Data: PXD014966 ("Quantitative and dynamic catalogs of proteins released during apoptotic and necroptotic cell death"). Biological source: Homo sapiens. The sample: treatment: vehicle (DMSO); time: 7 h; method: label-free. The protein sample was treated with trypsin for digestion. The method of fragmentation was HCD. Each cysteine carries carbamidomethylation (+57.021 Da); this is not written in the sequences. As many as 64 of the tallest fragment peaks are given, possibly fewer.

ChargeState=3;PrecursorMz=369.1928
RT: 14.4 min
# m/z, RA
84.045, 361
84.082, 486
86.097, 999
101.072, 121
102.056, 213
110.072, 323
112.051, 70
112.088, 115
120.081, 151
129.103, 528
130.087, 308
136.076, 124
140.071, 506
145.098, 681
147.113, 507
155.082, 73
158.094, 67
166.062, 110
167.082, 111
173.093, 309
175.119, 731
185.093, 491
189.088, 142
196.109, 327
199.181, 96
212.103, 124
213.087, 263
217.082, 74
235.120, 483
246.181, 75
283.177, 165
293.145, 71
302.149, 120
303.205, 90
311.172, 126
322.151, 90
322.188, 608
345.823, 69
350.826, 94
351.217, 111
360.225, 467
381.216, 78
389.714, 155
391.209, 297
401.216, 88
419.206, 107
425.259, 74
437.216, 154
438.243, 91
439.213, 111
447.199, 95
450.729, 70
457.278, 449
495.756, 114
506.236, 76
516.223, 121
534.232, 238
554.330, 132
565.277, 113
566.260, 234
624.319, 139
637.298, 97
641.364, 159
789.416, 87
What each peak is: 147.113 -> y1; 246.181 -> y2; 303.205 -> y3; 360.225 -> y4; 457.278 -> y5; 554.330 -> y6; 641.364 -> y7; 389.714 -> y8^2+; 438.243 -> y9^2+; 129.103 -> y1-H2O; 130.087 -> y1-NH3; 213.087 -> b2-H2O; 447.199 -> b4-H2O; 534.232 -> b5-H2O; 102.056 -> a1; 212.103 -> internal-PGG; 311.172 -> internal-PGGV; 322.151 -> internal-PHS; 419.206 -> internal-PHSP; 84.045 -> immonium E-H2O; 84.082 -> immonium K-NH3; 110.072 -> immonium H
Peptide candidates: {"ETPHSPPGGVK": "firm, 99%"}
PTMs: none; Formula: C48H76N14O16; Calculated mass: 1104.5564 Da; Mass error: +0.2 ppm; Matched intensity: 38%; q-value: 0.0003; Species: Homo sapiens